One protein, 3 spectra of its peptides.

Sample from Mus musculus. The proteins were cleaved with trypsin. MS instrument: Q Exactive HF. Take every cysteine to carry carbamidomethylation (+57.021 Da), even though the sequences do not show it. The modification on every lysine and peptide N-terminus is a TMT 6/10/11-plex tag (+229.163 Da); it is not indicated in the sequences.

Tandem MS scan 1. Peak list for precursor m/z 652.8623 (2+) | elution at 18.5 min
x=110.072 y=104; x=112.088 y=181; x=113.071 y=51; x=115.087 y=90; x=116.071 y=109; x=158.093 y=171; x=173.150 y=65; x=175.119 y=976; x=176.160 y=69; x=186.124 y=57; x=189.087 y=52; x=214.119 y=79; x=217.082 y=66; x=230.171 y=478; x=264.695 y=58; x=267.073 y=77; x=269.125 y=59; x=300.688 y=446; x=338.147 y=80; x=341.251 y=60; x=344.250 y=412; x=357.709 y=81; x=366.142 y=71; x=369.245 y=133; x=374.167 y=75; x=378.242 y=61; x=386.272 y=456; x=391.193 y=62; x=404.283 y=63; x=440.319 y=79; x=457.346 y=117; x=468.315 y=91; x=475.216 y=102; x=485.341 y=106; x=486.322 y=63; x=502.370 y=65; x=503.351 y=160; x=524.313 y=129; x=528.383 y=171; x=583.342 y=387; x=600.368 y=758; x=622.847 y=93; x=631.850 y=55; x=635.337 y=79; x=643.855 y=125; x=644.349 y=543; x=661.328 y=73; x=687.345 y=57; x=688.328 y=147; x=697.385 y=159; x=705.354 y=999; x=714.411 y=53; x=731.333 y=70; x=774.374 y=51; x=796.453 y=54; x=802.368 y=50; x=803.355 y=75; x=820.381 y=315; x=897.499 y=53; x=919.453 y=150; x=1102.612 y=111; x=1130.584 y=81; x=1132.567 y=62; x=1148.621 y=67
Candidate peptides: {"RVN(deam)NVTSER": "almost certain"}
Marked peaks: 112.088 [R-NH3 immonium] | 158.093 [y1-NH3+] | 175.119 [y1+] | 186.124 [internal-NV-CO] | 189.087 [internal-TS] | 214.119 [internal-NV] | 217.082 [internal-SE] | 230.171 [whole tag] | 357.709 [b4++] | 374.167 [y3-NH3+] | 386.272 [b1+] | 391.193 [y3+] | 457.346 [a2+] | 468.315 [b2-NH3+] | 475.216 [y4-NH3+] | 485.341 [b2+] | 583.342 [b3-NH3+] | 600.368 [b3+] | 643.855 [prec-H2O++] | 644.349 [prec-NH3++] | 687.345 [y6-H2O+] | 688.328 [y6-NH3+] | 697.385 [b4-NH3+] | 705.354 [y6+] | 714.411 [b4+] | 796.453 [b5-NH3+] | 802.368 [y7-H2O+] | 803.355 [y7-NH3+] | 820.381 [y7+] | 897.499 [b6-NH3+] | 919.453 [y8+]

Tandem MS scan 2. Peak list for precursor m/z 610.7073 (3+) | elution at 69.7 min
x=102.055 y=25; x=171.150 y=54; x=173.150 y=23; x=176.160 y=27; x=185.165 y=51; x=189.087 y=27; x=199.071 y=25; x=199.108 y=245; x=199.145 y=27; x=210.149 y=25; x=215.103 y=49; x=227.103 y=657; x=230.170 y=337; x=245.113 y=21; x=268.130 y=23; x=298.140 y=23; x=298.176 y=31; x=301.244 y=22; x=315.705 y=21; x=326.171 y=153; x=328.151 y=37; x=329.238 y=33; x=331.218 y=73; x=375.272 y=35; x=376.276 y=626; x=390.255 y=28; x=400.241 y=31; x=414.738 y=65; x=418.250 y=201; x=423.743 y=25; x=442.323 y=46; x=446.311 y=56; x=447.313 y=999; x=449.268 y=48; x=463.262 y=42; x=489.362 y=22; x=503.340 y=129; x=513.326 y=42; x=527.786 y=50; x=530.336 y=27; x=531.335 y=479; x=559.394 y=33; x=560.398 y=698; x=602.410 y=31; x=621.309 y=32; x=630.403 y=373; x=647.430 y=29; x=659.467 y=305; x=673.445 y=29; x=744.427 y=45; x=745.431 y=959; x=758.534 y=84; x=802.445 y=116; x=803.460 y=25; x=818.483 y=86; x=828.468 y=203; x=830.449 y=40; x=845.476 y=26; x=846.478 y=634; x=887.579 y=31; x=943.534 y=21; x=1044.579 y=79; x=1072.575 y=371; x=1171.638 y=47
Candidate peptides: {"TSIVDTPEVVLAK": "almost certain"}
Marked peaks: 102.055 [E immonium] | 171.150 [internal-VV-CO] | 199.108 [internal-TP] | 199.145 [internal-VV] | 215.103 [internal-VD] | 227.103 [internal-PE] | 230.170 [whole tag] | 326.171 [internal-PEV] | 328.151 [internal-TPE] | 331.218 [b1+] | 376.276 [y1+] | 390.255 [a2+] | 400.241 [b2-H2O+] | 418.250 [b2+] | 447.313 [y2+] | 503.340 [a3+] | 513.326 [b3-H2O+] | 531.335 [b3+] | 560.398 [y3+] | 602.410 [a4+] | 630.403 [b4+] | 659.467 [y4+] | 745.431 [b5+] | 758.534 [y5+] | 818.483 [a6+] | 828.468 [b6-H2O+] | 846.478 [b6+] | 887.579 [y6+] | 943.534 [b7+] | 1044.579 [a8+] | 1072.575 [b8+] | 1171.638 [b9+]

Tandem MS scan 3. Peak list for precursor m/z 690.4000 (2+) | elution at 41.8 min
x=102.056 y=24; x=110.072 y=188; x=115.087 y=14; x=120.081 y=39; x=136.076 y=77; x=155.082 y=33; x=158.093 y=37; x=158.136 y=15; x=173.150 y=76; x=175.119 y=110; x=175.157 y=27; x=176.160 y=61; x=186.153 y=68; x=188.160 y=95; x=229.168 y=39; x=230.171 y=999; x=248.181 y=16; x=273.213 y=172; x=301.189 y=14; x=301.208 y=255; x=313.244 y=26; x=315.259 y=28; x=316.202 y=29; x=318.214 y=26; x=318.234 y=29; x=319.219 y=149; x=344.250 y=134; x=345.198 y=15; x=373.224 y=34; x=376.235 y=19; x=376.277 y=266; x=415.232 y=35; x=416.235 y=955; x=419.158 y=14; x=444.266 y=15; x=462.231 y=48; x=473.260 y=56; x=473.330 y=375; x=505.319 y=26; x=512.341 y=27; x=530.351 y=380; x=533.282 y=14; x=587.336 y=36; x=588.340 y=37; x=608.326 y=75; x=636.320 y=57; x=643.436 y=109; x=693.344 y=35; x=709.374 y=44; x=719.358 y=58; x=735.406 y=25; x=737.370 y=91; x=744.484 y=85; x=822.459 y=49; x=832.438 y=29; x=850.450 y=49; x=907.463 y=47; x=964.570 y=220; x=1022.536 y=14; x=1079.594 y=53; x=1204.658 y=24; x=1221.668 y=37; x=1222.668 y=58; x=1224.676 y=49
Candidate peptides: {"AN(deam)GYTLGPK": "almost certain"}
Marked peaks: 136.076 [Y immonium] | 155.082 [internal-GP] | 230.171 [whole tag] | 273.213 [a1+] | 301.208 [b1+] | 376.277 [y1+] | 416.235 [b2+] | 473.260 [b3+] | 473.330 [y2+] | 512.341 [y3-H2O+] | 530.351 [y3+] | 608.326 [a4+] | 636.320 [b4+] | 643.436 [y4+] | 709.374 [a5+] | 719.358 [b5-H2O+] | 737.370 [b5+] | 744.484 [y5+] | 822.459 [a6+] | 832.438 [b6-H2O+] | 850.450 [b6+] | 964.570 [y7+] | 1079.594 [y8+]

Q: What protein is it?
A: Nebulin (Neb, A0A571BF58).